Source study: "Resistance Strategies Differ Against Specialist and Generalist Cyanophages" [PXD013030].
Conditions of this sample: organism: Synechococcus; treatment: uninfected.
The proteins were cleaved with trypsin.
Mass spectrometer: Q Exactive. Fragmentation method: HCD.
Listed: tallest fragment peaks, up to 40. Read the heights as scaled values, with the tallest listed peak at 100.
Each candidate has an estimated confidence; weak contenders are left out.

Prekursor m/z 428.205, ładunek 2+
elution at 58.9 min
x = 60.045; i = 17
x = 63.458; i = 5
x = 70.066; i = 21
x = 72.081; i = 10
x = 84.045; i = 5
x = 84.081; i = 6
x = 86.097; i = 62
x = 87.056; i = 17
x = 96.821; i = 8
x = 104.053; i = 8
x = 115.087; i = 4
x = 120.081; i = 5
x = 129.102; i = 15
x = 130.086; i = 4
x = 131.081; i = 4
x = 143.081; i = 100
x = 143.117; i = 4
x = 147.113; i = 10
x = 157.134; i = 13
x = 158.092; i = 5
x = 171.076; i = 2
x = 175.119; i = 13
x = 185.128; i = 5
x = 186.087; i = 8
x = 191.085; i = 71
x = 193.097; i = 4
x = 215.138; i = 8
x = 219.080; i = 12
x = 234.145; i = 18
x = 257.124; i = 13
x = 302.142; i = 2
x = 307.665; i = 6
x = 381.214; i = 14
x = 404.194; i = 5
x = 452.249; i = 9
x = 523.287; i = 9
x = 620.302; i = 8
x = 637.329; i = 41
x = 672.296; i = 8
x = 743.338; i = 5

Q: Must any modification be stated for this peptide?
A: No.

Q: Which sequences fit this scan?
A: SMNAAFSK (confidence 0.99)

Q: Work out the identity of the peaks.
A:
a1 60.05
immonium K-NH3 84.08
immonium N 87.06
immonium M 104.05
immonium F 120.08
y1-H2O 129.10
y1-NH3 130.09
y1 147.11
a2 191.09
b2 219.08
y2 234.15
int(NAA) 257.12
y3 381.21
int(NAAF) 404.19
y4 452.25
y5 523.29
y6-NH3 620.30
y6 637.33

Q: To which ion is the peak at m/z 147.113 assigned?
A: The signal at m/z 147.113 corresponds to y1, namely the last residue (K), charge 1+.

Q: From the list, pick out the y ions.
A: y1, y2, y3, y4, y5 and y6.